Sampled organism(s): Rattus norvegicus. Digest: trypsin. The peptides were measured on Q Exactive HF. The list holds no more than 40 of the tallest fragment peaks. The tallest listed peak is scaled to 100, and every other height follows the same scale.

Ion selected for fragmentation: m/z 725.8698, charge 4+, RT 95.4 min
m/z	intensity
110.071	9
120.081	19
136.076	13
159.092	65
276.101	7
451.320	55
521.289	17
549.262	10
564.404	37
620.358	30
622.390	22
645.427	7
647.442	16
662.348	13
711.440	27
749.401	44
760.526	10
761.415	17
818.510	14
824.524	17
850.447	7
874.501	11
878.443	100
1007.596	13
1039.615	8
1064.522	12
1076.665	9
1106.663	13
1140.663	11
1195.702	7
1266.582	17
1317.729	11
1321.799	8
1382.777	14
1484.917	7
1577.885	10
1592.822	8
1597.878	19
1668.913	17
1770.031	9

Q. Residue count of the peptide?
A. 19 residues long.

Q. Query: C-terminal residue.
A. Lysine, i.e. K.

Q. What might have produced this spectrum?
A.
1) (+304.21)-SEVEEWSDMYTVTSQLM(+15.99)LK(+304.21) (99%)

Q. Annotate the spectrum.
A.
* 878.44 = b5
* 159.09 = imm W
* 451.32 = y1
* 749.40 = b4
* 564.40 = y2
* 620.36 = b3
* 711.44 = y3
* 1266.58 = b8
* 521.29 = b2
* 824.52 = y4
* 647.44 = y3-CH4SO
* 136.08 = imm Y
* 1064.52 = b6
* 1140.66 = y7
* 760.53 = y4-CH4SO
* 1076.67 = y7-CH4SO
* 1039.62 = y6
* 850.45 = a5

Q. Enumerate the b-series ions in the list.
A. b2, b3, b4, b5, b6 and b8.

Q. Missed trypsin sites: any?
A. It has none.

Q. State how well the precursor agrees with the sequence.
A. The theoretical m/z is 725.8693, which gives an error of +0.7 ppm.

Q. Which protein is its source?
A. Cell adhesion molecule 1 (Cadm1, Q6AYP5), residues 193 to 211.